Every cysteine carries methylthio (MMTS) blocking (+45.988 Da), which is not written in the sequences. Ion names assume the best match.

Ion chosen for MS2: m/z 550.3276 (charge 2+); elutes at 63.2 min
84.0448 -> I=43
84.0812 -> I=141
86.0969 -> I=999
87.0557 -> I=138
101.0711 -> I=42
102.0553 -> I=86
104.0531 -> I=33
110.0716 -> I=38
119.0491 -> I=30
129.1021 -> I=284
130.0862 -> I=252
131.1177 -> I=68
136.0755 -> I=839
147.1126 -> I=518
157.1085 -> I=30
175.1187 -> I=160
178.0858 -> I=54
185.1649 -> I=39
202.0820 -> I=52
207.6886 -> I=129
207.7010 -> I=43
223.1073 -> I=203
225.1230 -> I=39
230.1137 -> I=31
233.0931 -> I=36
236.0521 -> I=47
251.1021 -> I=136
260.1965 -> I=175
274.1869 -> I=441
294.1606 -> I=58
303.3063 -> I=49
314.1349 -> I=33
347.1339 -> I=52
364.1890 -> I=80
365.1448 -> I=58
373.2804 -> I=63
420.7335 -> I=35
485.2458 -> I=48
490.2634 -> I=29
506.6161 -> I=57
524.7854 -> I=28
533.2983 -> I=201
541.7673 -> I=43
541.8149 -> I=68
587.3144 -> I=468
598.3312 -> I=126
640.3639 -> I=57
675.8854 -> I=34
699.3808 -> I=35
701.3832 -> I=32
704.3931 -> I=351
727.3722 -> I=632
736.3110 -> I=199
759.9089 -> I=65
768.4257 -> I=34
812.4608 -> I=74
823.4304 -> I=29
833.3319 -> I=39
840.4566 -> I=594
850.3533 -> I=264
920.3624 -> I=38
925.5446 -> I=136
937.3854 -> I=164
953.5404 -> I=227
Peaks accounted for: 147.1126 = y1 +K; 260.1965 = y2 +I; 373.2804 = y3 +L; 485.2458 = b4; 598.3312 = b5 +L; 727.3722 = b6 +E; 364.1890 = b6²⁺; 840.4566 = b7 +L; 420.7335 = b7²⁺; 953.5404 = b8 +I; 129.1021 = y1-H2O; 130.0862 = y1-NH3; 823.4304 = b7-NH3; 699.3808 = a6; 812.4608 = a7; 925.5446 = a8; 541.8149 = parent-NH3²⁺; 84.0448 = imm(E-H2O); 84.0812 = imm(K-NH3); 86.0969 = imm(L/I); 101.0711 = imm(Q); 102.0553 = imm(E)
Leading candidate: RQEALELIK (0.99)
Modified residues: none | Explained intensity: 49% | Protein: Complement C3 (C3, P01027) | Location: 1042-1050 | Organism: Mus musculus | Order not fixed by the main ion series: R1-A4
Probably co-isolated: YSNCPTDVR, charge 2, m/z 550.73; its peaks: 175.1187 = y1; 251.1021 = b2; 274.1869 = y2; 365.1448 = b3; 490.2634 = y4; 587.3144 = y5; 736.3110 = y6; 850.3533 = y7; 937.3854 = y8

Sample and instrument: The sample was taken from Mus musculus. Anti-FLAG M2 co-immunoprecipitation from nuclear extracts of Tbl1x-3xFlag trophoblast stem cells; on-bead trypsin/LysC digestion; nano RSLC coupled to Orbitrap Fusion Lumos or Q Exactive HF. Experimental condition: strain: TSGFP trophoblast stem cell line; material: trophoblast stem cells; genotype: Tbl1x-3xFlag overexpression; treatment: PD0325901; dose: 3 µM; extract: anti-FLAG co-immunoprecipitation of nuclear extract, on-bead digest; method: Q Exactive HF. The protein sample was treated with trypsin for digestion. Dissociation method: HCD.